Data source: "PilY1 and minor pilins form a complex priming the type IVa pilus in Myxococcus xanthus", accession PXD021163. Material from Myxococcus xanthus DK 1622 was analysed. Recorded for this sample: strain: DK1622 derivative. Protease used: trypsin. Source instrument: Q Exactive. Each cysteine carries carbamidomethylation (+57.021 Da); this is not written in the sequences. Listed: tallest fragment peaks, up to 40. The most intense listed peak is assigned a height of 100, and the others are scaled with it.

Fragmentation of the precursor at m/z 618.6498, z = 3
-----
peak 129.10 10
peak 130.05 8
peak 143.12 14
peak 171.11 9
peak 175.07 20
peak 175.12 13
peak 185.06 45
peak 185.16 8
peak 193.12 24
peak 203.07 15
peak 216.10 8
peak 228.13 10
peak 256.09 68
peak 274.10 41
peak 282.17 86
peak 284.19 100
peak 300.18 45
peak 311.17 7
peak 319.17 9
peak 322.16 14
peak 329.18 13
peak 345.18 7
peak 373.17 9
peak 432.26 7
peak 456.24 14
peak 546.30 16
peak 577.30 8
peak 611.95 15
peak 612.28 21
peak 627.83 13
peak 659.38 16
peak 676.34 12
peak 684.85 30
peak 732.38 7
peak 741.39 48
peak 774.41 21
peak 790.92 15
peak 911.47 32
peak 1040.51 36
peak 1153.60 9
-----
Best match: DSAVLNTLEHDINLSGR [very strong, 99%]
Modified residues: none
Calculated mass: 1852.9279 Da
Precursor mass error: -0.2 ppm
Backbone bonds with an ion: 14 of 16
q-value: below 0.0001
Protein match: Patatin-like phospholipase family protein (MXAN_3780, Q1D5W1)
Neutral mass: 1852.928 Da
Residues the ladder does not order: D1-S2, S15-G16
Fragment ions:
- y1, 175.12
- y3, 319.17
- y4, 432.26
- y5, 546.30
- y6, 659.38
- y7, 774.41
- y8, 911.47
- y8++, 456.24
- y9, 1040.51
- y10, 1153.60
- y10++, 577.30
- y11++, 627.83
- y12++, 684.85
- y13++, 741.39
- y14++, 790.92
- b2, 203.07
- b3, 274.10
- b4, 373.17
- y12-NH3++, 676.34
- y13-H2O++, 732.38
- b2-H2O, 185.06
- b3-H2O, 256.09
- a2, 175.07
- a4, 345.18
- int AV-CO, 143.12
- int AV, 171.11
- int NT, 216.10
- int LN, 228.13
- int LNT-H2O, 311.17
- int LNT, 329.18